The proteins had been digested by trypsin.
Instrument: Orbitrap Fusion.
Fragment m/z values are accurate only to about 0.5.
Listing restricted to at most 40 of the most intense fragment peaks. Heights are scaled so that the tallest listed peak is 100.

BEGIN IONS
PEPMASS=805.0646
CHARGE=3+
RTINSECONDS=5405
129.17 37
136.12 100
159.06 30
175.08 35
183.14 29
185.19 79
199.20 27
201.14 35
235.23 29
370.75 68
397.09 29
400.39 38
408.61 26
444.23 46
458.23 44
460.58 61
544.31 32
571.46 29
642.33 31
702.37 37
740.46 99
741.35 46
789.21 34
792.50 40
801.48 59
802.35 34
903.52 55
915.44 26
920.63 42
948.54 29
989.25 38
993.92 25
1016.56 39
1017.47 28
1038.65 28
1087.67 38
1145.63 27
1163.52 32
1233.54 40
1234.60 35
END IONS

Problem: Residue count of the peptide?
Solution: Number of residues: 20.

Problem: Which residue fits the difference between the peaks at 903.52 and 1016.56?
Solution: The gap equals 113.04 and corresponds to leucine or isoleucine (L/I), which has a residue mass of 113.08.

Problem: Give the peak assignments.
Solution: y1+ +R 175.08, y6+ 740.46, y6++ 370.75, y7+ +Y 903.52, y8+ +L 1016.56, y9+ +A 1087.67, y9++ 544.31, b6+ 702.37, b7+ +V 801.48, b8+ +F 948.54, b10+ +QS 1163.52, b10-H2O+ 1145.63, b5+ or y14+++ 571.46, Imm-Y 136.12, y6+ isotope 741.35, b7+ isotope 802.35, y8+ isotope 1017.47

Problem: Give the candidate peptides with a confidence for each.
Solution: DRDIAMVFQSYALYPHMTVR (prob. 0.98)

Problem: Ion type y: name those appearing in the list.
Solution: y1, y6, y7, y8 and y9.

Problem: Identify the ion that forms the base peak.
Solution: m/z 136.12 is identified as Imm-Y, representing the immonium ion of tyrosine.

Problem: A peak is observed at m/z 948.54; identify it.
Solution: The signal at m/z 948.54 is annotated b8+: the first 8 residues (DRDIAMVF), charge 1+.